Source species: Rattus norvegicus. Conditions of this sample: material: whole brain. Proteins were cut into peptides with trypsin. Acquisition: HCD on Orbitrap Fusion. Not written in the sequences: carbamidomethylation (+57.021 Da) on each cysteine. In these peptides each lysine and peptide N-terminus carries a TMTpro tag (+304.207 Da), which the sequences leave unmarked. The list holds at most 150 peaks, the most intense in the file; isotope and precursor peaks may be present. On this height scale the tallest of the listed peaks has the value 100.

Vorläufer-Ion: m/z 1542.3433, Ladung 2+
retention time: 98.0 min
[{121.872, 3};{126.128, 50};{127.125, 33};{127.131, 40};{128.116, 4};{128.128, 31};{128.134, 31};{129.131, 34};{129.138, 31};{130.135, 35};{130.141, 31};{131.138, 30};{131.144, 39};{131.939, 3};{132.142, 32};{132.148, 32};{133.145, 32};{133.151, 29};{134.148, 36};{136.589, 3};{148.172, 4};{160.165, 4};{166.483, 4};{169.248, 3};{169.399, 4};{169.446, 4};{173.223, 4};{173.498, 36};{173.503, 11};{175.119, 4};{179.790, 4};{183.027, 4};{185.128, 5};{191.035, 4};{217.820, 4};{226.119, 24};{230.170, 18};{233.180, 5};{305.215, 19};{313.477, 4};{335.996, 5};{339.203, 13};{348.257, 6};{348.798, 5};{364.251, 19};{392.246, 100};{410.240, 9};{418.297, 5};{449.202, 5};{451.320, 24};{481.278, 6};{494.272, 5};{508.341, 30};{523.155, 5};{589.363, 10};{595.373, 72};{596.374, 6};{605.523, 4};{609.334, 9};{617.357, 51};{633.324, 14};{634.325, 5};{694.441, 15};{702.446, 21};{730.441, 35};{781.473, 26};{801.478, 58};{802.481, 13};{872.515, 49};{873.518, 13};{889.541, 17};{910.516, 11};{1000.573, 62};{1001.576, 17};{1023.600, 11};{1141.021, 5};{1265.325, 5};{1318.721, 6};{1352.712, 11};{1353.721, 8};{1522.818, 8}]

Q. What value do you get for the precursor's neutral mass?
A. 3082.672 Da = 2 × (m/z − 1.00728).

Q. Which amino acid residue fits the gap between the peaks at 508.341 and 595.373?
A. Spacing 87.032 -> serine (S), residue mass 87.032.

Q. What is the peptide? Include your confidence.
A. SPQLAAQPSTYLAVAEELESVSGK (confidence 99%)

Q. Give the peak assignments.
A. 126.128: tag reporter, 127.125: tag reporter, 127.131: tag reporter, 128.128: tag reporter, 128.134: tag reporter, 129.131: tag reporter, 129.138: tag reporter, 130.135: tag reporter, 130.141: tag reporter, 131.138: tag reporter, 131.144: tag reporter, 132.142: tag reporter, 132.148: tag reporter, 133.145: tag reporter, 133.151: tag reporter, 134.148: tag reporter, 185.128: int LA, 226.119: int PQ, 305.215: tag ion, 339.203: int PQL, 364.251: a1, 392.246: b1, 410.240: int PQLA, 449.202: int PSTY, 451.320: y1, 481.278: int PQLAA, 508.341: y2, 589.363: a3, 595.373: y3, 596.374: y3 isotope, 609.334: int PQLAAQ, 617.357: b3, 633.324: int PSTYLA, 634.325: int PSTYLA isotope, 694.441: y4, 702.446: a4, 730.441: b4, 781.473: y5, 801.478: b5, 802.481: b5 isotope, 872.515: b6, 873.518: b6 isotope, 910.516: y6, 1000.573: b7, 1001.576: b7 isotope, 1023.600: y7, 1352.712: y10, 1353.721: y10 isotope, 1522.818: y12

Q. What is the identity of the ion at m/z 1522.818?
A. The signal at m/z 1522.818 is annotated y12: the last 12 residues (AVAEELESVSGK), charge 1+.

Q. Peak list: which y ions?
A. y1, y2, y3, y4, y5, y6, y7, y10 and y12.

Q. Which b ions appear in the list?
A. b1, b3, b4, b5, b6 and b7.